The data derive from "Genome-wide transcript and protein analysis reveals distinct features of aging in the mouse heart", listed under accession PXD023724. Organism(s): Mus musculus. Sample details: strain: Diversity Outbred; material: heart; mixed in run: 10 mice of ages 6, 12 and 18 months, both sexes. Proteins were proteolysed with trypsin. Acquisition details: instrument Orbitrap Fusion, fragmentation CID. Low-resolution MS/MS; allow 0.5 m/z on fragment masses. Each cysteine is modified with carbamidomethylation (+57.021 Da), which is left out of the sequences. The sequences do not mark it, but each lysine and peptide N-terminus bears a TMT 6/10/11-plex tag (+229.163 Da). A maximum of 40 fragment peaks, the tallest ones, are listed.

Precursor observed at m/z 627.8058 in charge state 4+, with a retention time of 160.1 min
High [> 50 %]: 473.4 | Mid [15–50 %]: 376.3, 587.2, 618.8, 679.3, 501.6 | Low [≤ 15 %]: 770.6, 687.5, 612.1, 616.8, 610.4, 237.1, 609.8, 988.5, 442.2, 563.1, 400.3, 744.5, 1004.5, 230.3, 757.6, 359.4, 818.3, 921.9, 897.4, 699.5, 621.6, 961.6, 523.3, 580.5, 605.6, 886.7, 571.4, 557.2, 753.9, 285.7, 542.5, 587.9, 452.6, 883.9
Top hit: GITWGEDTLM(ox)EYLENPK plus a calcium ion in place of two protons (+37.947 Da), site not determined - 90%
From protein: Cytochrome c, somatic (Cycs, P62897)
Location: 57-73
Protein's organism: Mus musculus
Measured neutral mass: 2507.194 Da
Peak identities:
m/z 473.4: y(2)
m/z 376.3: y(1)
m/z 687.5: b(4)
m/z 988.5: b(7)
m/z 400.3: b(2)
m/z 744.5: b(5)
m/z 1004.5: y(14)^2
m/z 359.4: y(1)-NH3
m/z 818.3: y(11)^2
m/z 961.6: b(14)^2
m/z 580.5: y(7)^2